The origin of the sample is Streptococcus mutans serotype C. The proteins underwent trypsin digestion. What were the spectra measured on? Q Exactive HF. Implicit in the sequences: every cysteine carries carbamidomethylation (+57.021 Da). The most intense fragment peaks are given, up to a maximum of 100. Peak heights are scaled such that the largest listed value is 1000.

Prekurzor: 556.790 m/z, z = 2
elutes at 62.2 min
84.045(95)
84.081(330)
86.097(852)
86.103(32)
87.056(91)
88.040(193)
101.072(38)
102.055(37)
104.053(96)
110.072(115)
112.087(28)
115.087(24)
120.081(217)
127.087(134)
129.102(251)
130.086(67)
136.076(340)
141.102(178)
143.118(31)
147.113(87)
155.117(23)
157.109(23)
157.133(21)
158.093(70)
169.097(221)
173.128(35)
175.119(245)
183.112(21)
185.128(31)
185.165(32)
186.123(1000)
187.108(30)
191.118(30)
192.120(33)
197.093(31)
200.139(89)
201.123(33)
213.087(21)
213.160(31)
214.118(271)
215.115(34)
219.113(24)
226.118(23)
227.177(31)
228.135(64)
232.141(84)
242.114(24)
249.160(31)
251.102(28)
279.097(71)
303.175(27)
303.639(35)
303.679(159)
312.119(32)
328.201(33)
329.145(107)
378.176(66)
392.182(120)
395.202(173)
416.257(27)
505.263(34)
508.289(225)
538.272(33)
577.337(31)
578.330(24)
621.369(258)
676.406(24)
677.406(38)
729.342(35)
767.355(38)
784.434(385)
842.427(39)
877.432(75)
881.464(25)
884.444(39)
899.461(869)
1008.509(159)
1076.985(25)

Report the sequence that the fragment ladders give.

Given a precursor m/z of 556.790 and a charge of 2+, the neutral mass equals 1111.565 Da.

Reading from the C-terminal end, the y series starts at water plus a proton (19.018):
y1 175.119: +156.101 = R
y2 232.141: +57.022 = G
y3 395.202: +163.061 = Y
y4 508.289: +113.087 = L/I
y5 621.369: +113.080 = L/I
y6 784.434: +163.065 = Y
y7 899.461: +115.027 = D
From: last y ion; to: whole peptide (MH+); difference: 213.11 = a gap that may be G + R, or N + V (this step gives no order)

b ions: N-terminus first, starting mass one proton (1.007):
b2 214.118: +213.111 = a gap that may be G + R, or N + V (this step gives no order)
b3 329.145: +115.027 = D

From these steps alone: [gap 213.111]DYLLYGR. Each L may be isoleucine.

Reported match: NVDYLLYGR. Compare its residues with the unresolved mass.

213.111 = NV (calculated 213.111)
Total: 1111.566 Da calculated, 1111.565 Da from the precursor.

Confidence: 99%
Marked peaks:
| m/z | ion |
|---|---|
| 86.097 | immonium L/I |
| 87.056 | a1 |
| 88.040 | immonium D |
| 112.087 | immonium R-NH3 |
| 136.076 | immonium Y |
| 157.109 | y1-H2O |
| 158.093 | y1-NH3 |
| 175.119 | y1 |
| 186.123 | a2 |
| 197.093 | b2-NH3 |
| 214.118 | b2 |
| 215.115 | y2-NH3 |
| 227.177 | internal LL |
| 232.141 | y2 |
| 251.102 | internal DY-CO |
| 279.097 | internal DY |
| 312.119 | b3-NH3 |
| 329.145 | b3 |
| 378.176 | y3-NH3 |
| 392.182 | internal DYL |
| 395.202 | y3 |
| 505.263 | internal DYLL |
| 508.289 | y4 |
| 621.369 | y5 |
| 784.434 | y6 |
| 899.461 | y7 |